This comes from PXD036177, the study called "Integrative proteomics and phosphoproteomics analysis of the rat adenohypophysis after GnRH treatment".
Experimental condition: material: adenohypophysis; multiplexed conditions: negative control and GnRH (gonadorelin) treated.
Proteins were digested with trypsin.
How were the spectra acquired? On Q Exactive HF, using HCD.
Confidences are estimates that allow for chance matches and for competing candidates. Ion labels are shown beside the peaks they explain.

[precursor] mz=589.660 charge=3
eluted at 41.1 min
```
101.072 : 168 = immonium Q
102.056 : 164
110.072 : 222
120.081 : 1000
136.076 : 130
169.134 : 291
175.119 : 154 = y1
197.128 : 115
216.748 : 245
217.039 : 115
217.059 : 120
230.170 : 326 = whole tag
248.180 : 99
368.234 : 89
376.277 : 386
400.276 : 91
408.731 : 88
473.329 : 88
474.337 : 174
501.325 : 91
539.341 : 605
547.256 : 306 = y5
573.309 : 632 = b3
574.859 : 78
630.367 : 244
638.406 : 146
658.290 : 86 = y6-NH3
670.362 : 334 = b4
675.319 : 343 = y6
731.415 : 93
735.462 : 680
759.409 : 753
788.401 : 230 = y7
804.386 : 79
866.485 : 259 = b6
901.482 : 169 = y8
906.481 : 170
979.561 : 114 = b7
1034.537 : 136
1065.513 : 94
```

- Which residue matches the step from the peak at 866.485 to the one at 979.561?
  The residue matching the gap of 113.076 is leucine or isoleucine (L/I), residue mass 113.084.

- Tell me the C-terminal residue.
  Arginine, written R.

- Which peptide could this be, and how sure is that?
  [+229.1629]-DIDPPVLIQGNSNR
ID confidence: very high
Could also be: none close